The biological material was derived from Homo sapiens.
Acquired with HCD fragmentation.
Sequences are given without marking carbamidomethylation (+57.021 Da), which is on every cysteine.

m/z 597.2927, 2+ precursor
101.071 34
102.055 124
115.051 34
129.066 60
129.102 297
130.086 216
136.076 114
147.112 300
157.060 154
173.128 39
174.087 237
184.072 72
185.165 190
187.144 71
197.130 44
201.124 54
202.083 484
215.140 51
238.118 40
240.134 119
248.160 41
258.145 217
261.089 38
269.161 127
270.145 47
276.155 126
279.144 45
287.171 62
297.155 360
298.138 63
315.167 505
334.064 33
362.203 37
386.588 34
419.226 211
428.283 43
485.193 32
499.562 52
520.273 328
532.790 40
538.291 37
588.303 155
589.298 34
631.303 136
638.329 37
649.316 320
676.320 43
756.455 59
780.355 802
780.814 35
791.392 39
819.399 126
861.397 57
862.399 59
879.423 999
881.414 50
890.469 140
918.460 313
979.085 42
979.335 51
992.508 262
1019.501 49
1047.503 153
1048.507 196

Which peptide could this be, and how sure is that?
{"NSIVMETGNTK": "confident, 99%"}

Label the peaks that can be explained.
147.11 y1
248.16 y2
362.20 y3
419.23 y4
520.27 y5
649.32 y6
780.36 y7
879.42 y8
992.51 y9
202.08 b2
315.17 b3
129.10 y1-H2O
130.09 y1-NH3
631.30 y6-H2O
862.40 y8-NH3
184.07 b2-H2O
297.16 b3-H2O
298.14 b3-NH3
174.09 a2
287.17 a3
173.13 int(SI-CO)
201.12 int(SI)
261.09 int(ME)
102.06 imm(E)

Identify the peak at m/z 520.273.
The peak at m/z 520.273 is y5: the last 5 residues (TGNTK), charge 1+.

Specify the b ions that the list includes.
b2 and b3.